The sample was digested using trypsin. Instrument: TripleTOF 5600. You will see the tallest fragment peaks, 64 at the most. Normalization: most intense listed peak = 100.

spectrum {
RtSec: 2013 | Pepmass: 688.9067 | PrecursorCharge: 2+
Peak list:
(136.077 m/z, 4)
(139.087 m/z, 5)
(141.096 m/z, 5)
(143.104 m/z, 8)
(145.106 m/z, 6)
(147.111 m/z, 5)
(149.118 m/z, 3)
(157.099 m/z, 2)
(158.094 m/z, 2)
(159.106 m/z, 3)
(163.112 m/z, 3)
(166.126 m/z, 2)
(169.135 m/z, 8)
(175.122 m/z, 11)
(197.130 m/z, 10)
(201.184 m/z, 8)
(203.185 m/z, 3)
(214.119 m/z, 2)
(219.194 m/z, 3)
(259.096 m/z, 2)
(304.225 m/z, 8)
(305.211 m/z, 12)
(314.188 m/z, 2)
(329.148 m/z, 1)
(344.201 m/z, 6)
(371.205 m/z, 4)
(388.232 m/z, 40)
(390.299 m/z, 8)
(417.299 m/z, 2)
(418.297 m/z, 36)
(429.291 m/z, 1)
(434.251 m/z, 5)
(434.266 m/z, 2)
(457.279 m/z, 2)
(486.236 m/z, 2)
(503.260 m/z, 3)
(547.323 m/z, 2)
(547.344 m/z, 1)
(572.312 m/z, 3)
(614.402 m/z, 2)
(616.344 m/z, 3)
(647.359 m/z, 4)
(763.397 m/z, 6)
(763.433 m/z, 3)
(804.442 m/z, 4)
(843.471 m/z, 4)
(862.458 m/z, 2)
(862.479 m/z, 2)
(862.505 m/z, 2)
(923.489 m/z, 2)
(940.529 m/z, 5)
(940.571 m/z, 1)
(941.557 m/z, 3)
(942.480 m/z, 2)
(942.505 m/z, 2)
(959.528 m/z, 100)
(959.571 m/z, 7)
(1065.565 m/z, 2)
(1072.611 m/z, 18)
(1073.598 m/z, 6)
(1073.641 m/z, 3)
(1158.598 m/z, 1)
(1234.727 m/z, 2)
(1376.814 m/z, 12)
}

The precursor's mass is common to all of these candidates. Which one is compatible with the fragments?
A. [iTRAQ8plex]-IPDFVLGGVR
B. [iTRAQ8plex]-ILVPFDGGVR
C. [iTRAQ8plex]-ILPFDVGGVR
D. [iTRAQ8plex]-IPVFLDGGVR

It's D: [iTRAQ8plex]-IPVFLDGGVR.

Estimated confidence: confident
Peak annotations: {"157.099": "internal-GV", "158.094": "y1-NH3", "169.135": "internal-PV-CO", "175.122": "y1", "197.130": "internal-PV", "214.119": "internal-GGV", "305.211": "cleaved tag", "314.188": "y3-NH3", "329.148": "internal-DGGV", "371.205": "y4-NH3", "388.232": "y4", "390.299": "a1", "418.297": "b1", "457.279": "internal-PVFL", "486.236": "y5-NH3", "503.260": "y5", "572.312": "internal-PVFLD", "616.344": "y6", "862.479": "y8", "942.505": "y9-NH3", "959.528": "y9"}